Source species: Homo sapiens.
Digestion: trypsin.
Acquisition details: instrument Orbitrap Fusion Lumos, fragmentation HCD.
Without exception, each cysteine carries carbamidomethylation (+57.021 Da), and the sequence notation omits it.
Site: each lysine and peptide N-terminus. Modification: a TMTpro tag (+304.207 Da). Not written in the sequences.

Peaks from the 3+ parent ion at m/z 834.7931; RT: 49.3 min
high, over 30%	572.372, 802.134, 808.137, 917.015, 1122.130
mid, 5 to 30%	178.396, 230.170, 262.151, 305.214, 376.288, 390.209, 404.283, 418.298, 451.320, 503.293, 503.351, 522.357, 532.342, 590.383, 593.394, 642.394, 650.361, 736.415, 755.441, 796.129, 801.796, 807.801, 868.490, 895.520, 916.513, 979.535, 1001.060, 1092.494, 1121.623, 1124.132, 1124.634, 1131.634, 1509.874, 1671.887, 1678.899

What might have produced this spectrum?
  VVS[+79.9663]PPEPEKEEAAK	0.99

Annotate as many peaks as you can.
ion	m/z
intact tag	305.214
a_1	376.288
b_1	404.283
y_1	451.320
b_2	503.351
y_2	522.357
b_3-H3PO4	572.372
y_3	593.394
y_6++	642.394
y_8++	755.441
precursor-H3PO4+++	802.134
y_10++	868.490
b_6-H3PO4	895.520
y_11++	917.015
y_13-H3PO4++	1001.060
b_8-H3PO4	1121.623
y_8	1509.874

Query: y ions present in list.
y1, y2, y3, y6, y8, y10 and y11.